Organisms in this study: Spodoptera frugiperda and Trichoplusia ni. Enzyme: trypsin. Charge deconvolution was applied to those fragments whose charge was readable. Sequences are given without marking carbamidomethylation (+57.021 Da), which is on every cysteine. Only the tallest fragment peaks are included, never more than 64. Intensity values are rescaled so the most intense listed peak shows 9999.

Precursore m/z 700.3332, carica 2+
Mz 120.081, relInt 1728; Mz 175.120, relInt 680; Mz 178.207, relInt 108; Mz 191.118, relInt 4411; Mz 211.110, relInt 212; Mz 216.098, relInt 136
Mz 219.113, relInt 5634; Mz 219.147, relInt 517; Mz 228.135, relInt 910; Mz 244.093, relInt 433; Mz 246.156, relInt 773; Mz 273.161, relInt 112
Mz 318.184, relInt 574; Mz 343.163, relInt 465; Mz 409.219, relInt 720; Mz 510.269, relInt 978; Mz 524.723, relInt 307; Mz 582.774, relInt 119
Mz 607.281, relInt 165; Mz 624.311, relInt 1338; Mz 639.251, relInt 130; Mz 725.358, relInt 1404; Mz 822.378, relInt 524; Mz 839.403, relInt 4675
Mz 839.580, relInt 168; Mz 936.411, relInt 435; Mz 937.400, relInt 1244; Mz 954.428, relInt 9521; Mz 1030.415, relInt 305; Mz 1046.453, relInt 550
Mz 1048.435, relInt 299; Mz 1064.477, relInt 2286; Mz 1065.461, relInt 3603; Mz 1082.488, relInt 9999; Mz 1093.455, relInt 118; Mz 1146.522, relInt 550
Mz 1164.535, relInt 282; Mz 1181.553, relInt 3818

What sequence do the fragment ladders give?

Precursor: m/z 700.3332; charge: 2+; neutral mass: 1398.652 Da.

The y series goes from the C-terminus, and its starting value is water plus a proton (19.018):
y1 175.120: +156.102 = R
y2 246.156: +71.036 = A
y3 409.219: +163.063 = Y
y4 510.269: +101.050 = T
y5 624.311: +114.042 = N
y6 725.358: +101.047 = T
y7 839.403: +114.045 = N
y8 954.428: +115.025 = D
y9 1082.488: +128.060 = Q
y10 1181.553: +99.065 = V
Spacing between the final y ion and MH+: 218.11 = a gap that may be A + F (this step gives no order)

From a start of one proton (1.007), the b ions read from the N-terminal end:
b2 219.113: +218.106 = a gap that may be A + F (this step gives no order)
b3 318.184: +99.071 = V

Result: (218.106 Da)VQDNTNTYAR, incomplete where a mass is shown.

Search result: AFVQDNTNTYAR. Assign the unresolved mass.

- AF: calculated 218.106, observed 218.106
The whole peptide comes to 1398.653 Da, against 1398.652 measured.

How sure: 99%
Peak assignments:
120.08 → imm. F
175.12 → y1
191.12 → a2
216.10 → NT internal
219.11 → b2
228.14 → VQ internal
244.09 → QD internal
246.16 → y2
318.18 → b3
343.16 → VQD internal
409.22 → y3
510.27 → y4
582.77 → y10-NH3++
607.28 → y5-NH3
624.31 → y5
725.36 → y6
822.38 → y7-NH3
839.40 → y7
936.41 → y8-H2O
937.40 → y8-NH3
954.43 → y8
1064.48 → y9-H2O
1065.46 → y9-NH3
1082.49 → y9
1164.54 → y10-NH3
1181.55 → y10